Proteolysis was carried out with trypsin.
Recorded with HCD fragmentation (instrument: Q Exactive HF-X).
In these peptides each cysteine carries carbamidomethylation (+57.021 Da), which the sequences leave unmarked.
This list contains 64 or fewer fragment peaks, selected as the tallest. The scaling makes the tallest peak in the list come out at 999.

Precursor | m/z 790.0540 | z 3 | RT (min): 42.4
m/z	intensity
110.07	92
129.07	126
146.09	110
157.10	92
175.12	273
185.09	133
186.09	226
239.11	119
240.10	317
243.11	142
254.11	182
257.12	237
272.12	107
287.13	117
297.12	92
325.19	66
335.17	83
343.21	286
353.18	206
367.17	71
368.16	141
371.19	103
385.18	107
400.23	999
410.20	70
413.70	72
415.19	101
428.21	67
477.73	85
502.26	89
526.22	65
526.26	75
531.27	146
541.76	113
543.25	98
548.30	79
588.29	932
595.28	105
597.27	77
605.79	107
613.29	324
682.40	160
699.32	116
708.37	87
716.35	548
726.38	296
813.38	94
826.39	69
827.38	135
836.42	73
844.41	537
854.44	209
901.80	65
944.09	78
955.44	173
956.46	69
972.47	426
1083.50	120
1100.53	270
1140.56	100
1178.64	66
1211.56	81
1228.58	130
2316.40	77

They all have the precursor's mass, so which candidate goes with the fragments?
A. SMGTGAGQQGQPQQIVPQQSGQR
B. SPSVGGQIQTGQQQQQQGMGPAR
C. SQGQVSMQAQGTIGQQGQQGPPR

SPSVGGQIQTGQQQQQQGMGPAR, candidate B.

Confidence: 99%
Ion assignments: a2 (157.10) | y1 (175.12) | b2 (185.09) | int GQ (186.09) | int GGQ (243.11) | b3-H2O (254.11) | int QQ (257.12) | b3 (272.12) | int QTG (287.13) | y3 (343.21) | b4-H2O (353.18) | b4 (371.19) | int QQQ (385.18) | y4 (400.23) | b5-H2O (410.20) | int QTGQ (415.19) | b5 (428.21) | int PSVGGQ (526.26) | y5 (531.27) | y6 (588.29) | b7-H2O (595.28) | b7 (613.29) | y7-NH3 (699.32) | b8-H2O (708.37) | y7 (716.35) | b8 (726.38) | y15-NH3^2+ (813.38) | y8-NH3 (827.38) | b9-H2O (836.42) | y8 (844.41) | b9 (854.44) | y9-NH3 (955.44) | y9 (972.47) | y10-NH3 (1083.50) | y10 (1100.53) | b12 (1140.56) | y11-NH3 (1211.56) | y11 (1228.58)